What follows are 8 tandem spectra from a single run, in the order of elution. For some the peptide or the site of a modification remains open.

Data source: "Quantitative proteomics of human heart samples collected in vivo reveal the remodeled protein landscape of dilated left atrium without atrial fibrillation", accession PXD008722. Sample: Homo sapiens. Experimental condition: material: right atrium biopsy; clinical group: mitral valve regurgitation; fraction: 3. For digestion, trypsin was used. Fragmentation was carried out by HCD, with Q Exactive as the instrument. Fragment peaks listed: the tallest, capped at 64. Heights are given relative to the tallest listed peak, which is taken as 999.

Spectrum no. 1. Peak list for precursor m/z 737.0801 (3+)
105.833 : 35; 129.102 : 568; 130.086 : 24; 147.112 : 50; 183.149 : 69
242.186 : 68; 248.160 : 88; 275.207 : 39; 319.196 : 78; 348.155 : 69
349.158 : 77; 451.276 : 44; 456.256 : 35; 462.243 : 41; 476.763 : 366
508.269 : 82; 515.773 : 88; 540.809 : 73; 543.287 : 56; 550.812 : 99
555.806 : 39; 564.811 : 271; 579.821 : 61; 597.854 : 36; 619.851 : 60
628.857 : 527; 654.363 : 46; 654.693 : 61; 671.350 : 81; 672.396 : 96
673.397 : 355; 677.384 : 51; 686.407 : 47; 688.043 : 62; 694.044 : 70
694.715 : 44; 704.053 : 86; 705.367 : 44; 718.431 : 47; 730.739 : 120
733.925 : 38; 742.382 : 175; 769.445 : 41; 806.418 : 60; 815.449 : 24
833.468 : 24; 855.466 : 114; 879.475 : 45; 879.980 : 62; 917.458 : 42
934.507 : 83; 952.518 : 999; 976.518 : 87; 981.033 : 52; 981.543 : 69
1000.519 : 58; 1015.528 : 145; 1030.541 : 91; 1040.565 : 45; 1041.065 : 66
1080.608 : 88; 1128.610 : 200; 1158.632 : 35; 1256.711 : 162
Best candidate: no peptide assigned
Observed mass: 2208.218 Da

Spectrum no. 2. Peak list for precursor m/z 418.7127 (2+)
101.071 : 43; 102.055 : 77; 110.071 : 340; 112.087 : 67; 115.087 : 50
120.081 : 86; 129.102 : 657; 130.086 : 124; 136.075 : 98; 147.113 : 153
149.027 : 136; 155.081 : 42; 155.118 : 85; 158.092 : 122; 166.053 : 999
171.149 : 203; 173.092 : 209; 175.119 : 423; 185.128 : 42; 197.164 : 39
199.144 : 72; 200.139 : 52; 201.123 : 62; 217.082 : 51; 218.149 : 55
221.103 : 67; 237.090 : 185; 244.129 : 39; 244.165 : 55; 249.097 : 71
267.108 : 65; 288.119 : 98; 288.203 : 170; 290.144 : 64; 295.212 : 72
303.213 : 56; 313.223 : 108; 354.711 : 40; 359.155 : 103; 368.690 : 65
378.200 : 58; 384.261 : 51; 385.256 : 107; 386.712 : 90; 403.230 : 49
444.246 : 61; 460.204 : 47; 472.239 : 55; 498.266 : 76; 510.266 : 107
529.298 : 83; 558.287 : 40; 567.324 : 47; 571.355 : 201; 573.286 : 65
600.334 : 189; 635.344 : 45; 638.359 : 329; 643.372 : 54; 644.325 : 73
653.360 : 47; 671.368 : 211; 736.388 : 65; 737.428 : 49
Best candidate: KAITDAAM[Oxidation]
Assignment confidence: confident
Lower-ranked matches: none in contention
Modified residues: oxidation on M8; Molecular formula: C34H61N9O13S; Theoretical neutral mass: 835.4110 Da; Observed mass: 835.411 Da; Specificity: one end was not made by the enzyme
Ions assigned: 166.053 = y1, 237.090 = y2, 200.139 = b2, 313.223 = b3, 529.298 = b5, 600.334 = b6, 671.368 = b7, 102.055 = y1-64, 173.092 = y2-64, 244.129 = y3-64, 359.155 = y4-64, 460.204 = y5-64, 573.286 = y6-64, 644.325 = y7-64, 295.212 = b3-18, 653.360 = b7-18, 643.372 = a7, 386.712 = p-64^2, 288.119 = int(TDA)

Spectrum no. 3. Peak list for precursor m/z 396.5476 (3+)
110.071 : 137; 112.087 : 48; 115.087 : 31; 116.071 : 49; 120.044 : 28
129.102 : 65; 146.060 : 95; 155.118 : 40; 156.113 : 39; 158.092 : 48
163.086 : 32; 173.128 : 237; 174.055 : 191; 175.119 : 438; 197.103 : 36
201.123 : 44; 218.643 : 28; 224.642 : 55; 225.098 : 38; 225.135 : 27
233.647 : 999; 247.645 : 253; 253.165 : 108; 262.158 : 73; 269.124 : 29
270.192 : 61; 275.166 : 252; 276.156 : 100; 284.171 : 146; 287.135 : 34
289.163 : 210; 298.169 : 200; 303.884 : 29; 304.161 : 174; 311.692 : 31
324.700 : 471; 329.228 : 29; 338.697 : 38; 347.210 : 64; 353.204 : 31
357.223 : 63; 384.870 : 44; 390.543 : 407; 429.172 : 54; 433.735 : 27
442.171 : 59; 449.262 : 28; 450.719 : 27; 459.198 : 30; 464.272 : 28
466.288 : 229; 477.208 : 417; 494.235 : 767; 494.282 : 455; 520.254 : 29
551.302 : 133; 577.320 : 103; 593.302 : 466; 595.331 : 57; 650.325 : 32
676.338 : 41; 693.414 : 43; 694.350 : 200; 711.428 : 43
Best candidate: LRSHTVW[Trp->Kynurenin]ER
Assignment confidence: fairly confident
Lower-ranked matches: none in contention
Modified residues: oxidation to kynurenine on W7; Molecular formula: C51H82N18O15; Theoretical neutral mass: 1186.6207 Da; Protein: Myomesin-2 (MYOM2, P54296); Position in protein: 160-168; Observed mass: 1186.621 Da
Ions assigned: 175.119 = y1, 304.161 = y2, 494.235 = y3, 593.302 = y4, 694.350 = y5, 270.192 = b2, 357.223 = b3, 494.282 = b4, 247.645 = b4^2, 595.331 = b5, 298.169 = b5^2, 158.092 = y1-17, 287.135 = y2-17, 477.208 = y3-17, 676.338 = y5-18, 450.719 = y7-18^2, 253.165 = b2-17, 577.320 = b5-18, 289.163 = b5-18^2, 338.697 = b6-18^2, 433.735 = b7-18^2, 329.228 = a3, 466.288 = a4, 390.543 = p-18^3, 173.128 = int(TV-28), 197.103 = int(SH-28), 201.123 = int(TV), 225.098 = int(SH), 110.071 = imm(H), 112.087 = imm(R-17)

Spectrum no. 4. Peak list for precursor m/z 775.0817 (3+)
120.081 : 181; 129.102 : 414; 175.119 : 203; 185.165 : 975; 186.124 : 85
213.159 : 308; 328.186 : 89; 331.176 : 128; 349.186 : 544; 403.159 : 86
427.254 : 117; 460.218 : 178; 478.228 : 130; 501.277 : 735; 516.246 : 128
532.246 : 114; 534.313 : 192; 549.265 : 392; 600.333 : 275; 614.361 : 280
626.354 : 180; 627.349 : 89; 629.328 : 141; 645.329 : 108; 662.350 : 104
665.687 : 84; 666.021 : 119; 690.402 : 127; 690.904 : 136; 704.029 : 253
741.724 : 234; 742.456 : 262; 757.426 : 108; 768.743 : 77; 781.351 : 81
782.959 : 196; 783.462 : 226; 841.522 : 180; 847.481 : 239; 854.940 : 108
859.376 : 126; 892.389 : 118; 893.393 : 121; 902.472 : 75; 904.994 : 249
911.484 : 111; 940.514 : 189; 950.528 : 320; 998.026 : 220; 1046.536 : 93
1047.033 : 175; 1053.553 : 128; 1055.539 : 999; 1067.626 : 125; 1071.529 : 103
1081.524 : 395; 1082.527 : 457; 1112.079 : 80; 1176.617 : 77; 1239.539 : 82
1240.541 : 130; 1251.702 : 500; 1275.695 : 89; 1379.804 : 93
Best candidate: VIDDADEGKKPSPEVKIPTQR isolated at M+1
Assignment confidence: confident
Lower-ranked matches: none in contention
Modified residues: none; Molecular formula: C100H168N28O35; Theoretical neutral mass: 2321.2227 Da; Protein: Cardiomyopathy-associated protein 5 (CMYA5, Q8N3K9); Position in protein: 2112-2132; Observed mass: 2322.223 Da (M+1 peak)
Ions assigned: 175.119 = y1, 501.277 = y4, 614.361 = y5, 742.456 = y6, 841.522 = y7, 1067.626 = y9, 534.313 = y9^2, 1251.702 = y11, 626.354 = y11^2, 1379.804 = y12, 690.402 = y12^2, 782.959 = y14^2, 847.481 = y15^2, 904.994 = y16^2, 940.514 = y17^2, 998.026 = y18^2, 665.687 = y18^3, 1055.539 = y19^2, 704.029 = y19^3, 1112.079 = y20^2, 741.724 = y20^3, 213.159 = b2, 328.186 = b3, 1071.529 = b10, 854.940 = b16^2, 911.484 = b17^2, 1046.536 = y19-18^2, 1047.033 = y19-17^2, 902.472 = b17-18^2, 185.165 = a2, 768.743 = p-18^3, 186.124 = int(GK), 666.021 = y18^3 M+1, 690.904 = y12^2 M+1, 783.462 = y14^2 M+1

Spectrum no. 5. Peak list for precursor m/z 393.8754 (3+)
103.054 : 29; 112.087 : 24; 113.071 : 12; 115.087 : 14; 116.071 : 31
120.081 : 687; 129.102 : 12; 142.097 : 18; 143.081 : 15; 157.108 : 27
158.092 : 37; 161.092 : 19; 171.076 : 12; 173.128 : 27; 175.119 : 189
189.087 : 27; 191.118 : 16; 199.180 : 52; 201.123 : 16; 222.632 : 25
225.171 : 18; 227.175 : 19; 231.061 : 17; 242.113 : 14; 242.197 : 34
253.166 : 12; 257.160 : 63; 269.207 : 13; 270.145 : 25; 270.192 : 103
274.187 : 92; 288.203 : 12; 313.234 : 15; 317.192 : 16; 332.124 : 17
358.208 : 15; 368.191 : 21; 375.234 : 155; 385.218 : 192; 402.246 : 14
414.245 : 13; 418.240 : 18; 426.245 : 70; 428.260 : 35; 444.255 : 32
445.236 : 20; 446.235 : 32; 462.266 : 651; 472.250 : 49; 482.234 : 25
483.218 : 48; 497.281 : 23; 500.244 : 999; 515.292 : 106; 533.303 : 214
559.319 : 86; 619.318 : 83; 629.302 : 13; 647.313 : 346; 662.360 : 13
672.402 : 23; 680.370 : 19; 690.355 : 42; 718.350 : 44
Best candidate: RLN[Deamidated]DFASTVR
Assignment confidence: fairly confident
Lower-ranked matches: none in contention
Modified residues: deamidation on N3; Molecular formula: C50H82N16O17; Theoretical neutral mass: 1178.6044 Da; Protein: Cytochrome c oxidase subunit 5A, mitochondrial (COX5A, P20674); Position in protein: 98-107; Observed mass: 1178.604 Da
Ions assigned: 175.119 = y1, 274.187 = y2, 375.234 = y3, 462.266 = y4, 533.303 = y5, 680.370 = y6, 270.192 = b2, 385.218 = b3, 500.244 = b4, 647.313 = b5, 718.350 = b6, 157.108 = y1-18, 158.092 = y1-17, 257.160 = y2-17, 358.208 = y3-17, 444.255 = y4-18, 445.236 = y4-17, 222.632 = y4-18^2, 515.292 = y5-18, 662.360 = y6-18, 253.166 = b2-17, 368.191 = b3-17, 482.234 = b4-18, 483.218 = b4-17, 242.113 = b4-17^2, 629.302 = b5-18, 242.197 = a2, 472.250 = a4, 619.318 = a5, 690.355 = a6, 161.092 = int(ST-28), 171.076 = int(ST-18), 173.128 = int(TV-28), 189.087 = int(ST), 201.123 = int(TV), 231.061 = int(N[Deamidated]D), 112.087 = imm(R-17), 120.081 = imm(F)

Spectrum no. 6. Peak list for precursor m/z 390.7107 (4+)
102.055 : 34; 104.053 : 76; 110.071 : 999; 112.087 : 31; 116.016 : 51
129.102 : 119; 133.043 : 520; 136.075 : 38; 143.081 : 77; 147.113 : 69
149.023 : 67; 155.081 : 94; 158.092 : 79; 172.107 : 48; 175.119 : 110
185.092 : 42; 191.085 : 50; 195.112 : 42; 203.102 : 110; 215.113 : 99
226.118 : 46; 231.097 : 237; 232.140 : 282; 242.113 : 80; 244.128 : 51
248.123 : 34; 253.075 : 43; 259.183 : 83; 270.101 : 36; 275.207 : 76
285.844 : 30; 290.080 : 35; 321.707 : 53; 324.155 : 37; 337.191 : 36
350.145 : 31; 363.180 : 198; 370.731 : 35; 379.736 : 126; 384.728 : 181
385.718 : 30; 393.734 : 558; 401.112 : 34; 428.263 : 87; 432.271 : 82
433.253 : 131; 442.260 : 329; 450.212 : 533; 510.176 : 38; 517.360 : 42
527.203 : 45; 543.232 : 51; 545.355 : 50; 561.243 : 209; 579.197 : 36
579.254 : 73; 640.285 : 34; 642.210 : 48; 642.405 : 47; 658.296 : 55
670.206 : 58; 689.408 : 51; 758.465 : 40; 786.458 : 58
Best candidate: RFKIPGSPPESMGR isolated at M+1
Assignment confidence: confident
Lower-ranked matches: none in contention
Modified residues: none; Molecular formula: C68H111N21O19S; Theoretical neutral mass: 1557.8086 Da; Protein: Rab GDP dissociation inhibitor beta (GDI2, P50395); Position in protein: 55-68; Observed mass: 1558.814 Da (M+1 peak)
Ions assigned: 175.119 = y1, 232.140 = y2, 363.180 = y3, 450.212 = y4, 579.254 = y5, 432.271 = b3, 545.355 = b4, 642.405 = b5, 321.707 = b5^2, 786.458 = b7, 393.734 = b7^2, 442.260 = b8^2, 158.092 = y1-17, 215.113 = y2-17, 561.243 = y5-18, 658.296 = y6-18, 384.728 = b7-18^2, 433.253 = b8-18^2, 517.360 = a4, 758.465 = a7, 155.081 = int(PG), 185.092 = int(SP), 195.112 = int(PP), 242.113 = int(PGS), 324.155 = int(PPE), 102.055 = imm(E), 104.053 = imm(M), 112.087 = imm(R-17)

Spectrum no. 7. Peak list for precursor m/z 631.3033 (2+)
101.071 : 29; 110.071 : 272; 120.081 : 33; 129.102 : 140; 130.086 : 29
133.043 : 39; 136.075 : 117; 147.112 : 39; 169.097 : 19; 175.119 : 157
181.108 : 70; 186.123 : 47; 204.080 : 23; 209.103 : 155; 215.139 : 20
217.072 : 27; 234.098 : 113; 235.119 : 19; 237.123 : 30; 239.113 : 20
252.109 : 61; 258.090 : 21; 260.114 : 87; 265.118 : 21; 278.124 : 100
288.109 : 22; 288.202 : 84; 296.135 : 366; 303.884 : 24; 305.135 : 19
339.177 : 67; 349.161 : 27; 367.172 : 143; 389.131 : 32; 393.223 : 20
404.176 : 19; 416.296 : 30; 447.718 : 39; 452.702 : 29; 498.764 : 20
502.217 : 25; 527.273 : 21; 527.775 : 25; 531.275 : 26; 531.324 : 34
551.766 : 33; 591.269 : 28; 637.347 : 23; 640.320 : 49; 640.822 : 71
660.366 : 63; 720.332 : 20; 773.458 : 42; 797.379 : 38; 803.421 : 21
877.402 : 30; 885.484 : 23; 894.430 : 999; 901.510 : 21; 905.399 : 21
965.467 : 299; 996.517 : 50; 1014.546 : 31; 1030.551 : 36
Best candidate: GTHAPC[Carbamidomethyl]MLFAR isolated at M+1
Assignment confidence: confident
Lower-ranked matches: none in contention
Modified residues: carbamidomethylation on C6; Molecular formula: C54H85N17O14S2; Theoretical neutral mass: 1259.5903 Da; Protein: Probable oxidoreductase PXDNL (PXDNL, A1KZ92); Position in protein: 854-864; Observed mass: 1260.592 Da (M+1 peak)
Ions assigned: 175.119 = y1, 393.223 = y3, 637.347 = y5, 797.379 = y6, 894.430 = y7, 447.718 = y7^2, 965.467 = y8, 551.766 = y9^2, 296.135 = b3, 367.172 = b4, 877.402 = y7-17, 278.124 = b3-18, 349.161 = b4-18, 339.177 = a4, 169.097 = int(AP), 181.108 = int(HA-28), 209.103 = int(HA), 239.113 = int(TH), 258.090 = int(PC[Carbamidomethyl]), 389.131 = int(PC[Carbamidomethyl]M), 502.217 = int(PC[Carbamidomethyl]ML), 110.071 = imm(H), 120.081 = imm(F), 133.043 = imm(C(cam))

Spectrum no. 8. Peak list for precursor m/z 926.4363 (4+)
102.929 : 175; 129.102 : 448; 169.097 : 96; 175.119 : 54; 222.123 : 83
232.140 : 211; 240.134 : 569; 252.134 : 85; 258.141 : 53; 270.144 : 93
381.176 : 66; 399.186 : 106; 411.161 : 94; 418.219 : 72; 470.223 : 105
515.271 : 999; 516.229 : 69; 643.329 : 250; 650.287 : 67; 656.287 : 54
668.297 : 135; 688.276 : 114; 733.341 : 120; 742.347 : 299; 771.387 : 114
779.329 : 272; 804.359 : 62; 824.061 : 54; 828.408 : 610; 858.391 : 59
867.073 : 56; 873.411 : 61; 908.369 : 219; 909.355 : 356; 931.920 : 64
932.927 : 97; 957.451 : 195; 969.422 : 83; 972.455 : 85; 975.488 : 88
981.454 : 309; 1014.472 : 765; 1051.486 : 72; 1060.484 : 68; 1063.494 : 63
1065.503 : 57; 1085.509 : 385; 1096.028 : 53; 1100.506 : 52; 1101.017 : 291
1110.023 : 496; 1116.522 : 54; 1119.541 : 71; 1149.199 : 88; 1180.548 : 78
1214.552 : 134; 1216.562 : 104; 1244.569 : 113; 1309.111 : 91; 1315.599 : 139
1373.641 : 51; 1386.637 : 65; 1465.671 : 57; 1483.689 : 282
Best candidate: EKPTDTEGLEGSPEKHEPSAVPATEAGEGQQPWGR isolated at M+1
Assignment confidence: confident
Lower-ranked matches: none in contention
Modified residues: none; Molecular formula: C157H241N45O59; Theoretical neutral mass: 3700.7241 Da; Protein: Protein phosphatase 1 regulatory subunit 12B (PPP1R12B, O60237); Position in protein: 676-710; Observed mass: 3701.716 Da (M+1 peak)
Ions assigned: 175.119 = y1, 232.140 = y2, 418.219 = y3, 515.271 = y4, 643.329 = y5, 771.387 = y6, 828.408 = y7, 957.451 = y8, 1014.472 = y9, 1085.509 = y10, 1214.552 = y11, 1315.599 = y12, 1386.637 = y13, 1483.689 = y14, 742.347 = y14^2, 258.141 = b2, 1100.506 = b10, 1244.569 = b12, 932.927 = b17^2, 981.454 = b18^2, 1060.484 = b20^2, 1110.023 = b21^2, 1309.111 = b25^2, 470.223 = y8-18^2, 1465.671 = y14-18, 733.341 = y14-18^2, 240.134 = b2-18, 169.097 = b3-18^2, 972.455 = b18-18^2, 1051.486 = b20-18^2, 1101.017 = b21-18^2, 1216.562 = a12, 252.134 = int(PAT-18), 270.144 = int(PAT), 399.186 = int(PATE)